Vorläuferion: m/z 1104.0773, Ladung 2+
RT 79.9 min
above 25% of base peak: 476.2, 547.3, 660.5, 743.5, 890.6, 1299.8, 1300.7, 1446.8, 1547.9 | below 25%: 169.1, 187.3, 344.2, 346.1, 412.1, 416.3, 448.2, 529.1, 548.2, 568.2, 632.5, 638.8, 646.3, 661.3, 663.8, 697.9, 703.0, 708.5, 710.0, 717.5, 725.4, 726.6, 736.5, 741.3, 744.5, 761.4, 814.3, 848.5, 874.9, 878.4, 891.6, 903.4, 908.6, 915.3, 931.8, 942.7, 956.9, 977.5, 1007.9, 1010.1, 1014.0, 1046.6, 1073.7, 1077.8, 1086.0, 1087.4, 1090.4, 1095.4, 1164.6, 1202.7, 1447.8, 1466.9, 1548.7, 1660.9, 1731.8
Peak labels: 1299.8 = y12 | 547.3 = b5 | 660.5 = b6 | 476.2 = b4 | 890.6 = b8-H2O | 1300.7 = y12 13C | 1446.8 = y13 | 1547.9 = y14 | 743.5 = b7-H2O | 1095.4 = precursor-H2O++ | 908.6 = b8 | 1548.7 = y14 13C | 761.4 = b7 | 1447.8 = y13 13C | 448.2 = a4 | 548.2 = b5 13C | 903.4 = y8 | 1073.7 = y10 | 977.5 = a9 | 661.3 = b6 13C | 1660.9 = y15 | 632.5 = a6 | 1731.8 = b16-H2O or y16 | 1202.7 = y11
Peptide matches:
1) [Gln->pyro-Glu]-QVQHAITFPEGLTSEQIVAR (high, 99%)
Molecular formula: C98H155N27O31
Theoretical neutral mass: 2206.1382 Da
Precursor mass error: +0.8 ppm
Measured neutral mass: 2206.140 Da

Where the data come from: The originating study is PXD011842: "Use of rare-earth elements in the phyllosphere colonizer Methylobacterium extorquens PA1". organism=Methylorubrum extorquens PA1. Experimental condition: strain: PA1; material: bacterial cells. Protease: trypsin. Spectra were recorded on Orbitrap Fusion using HCD fragmentation. Low-resolution MS/MS; allow 0.5 m/z on fragment masses.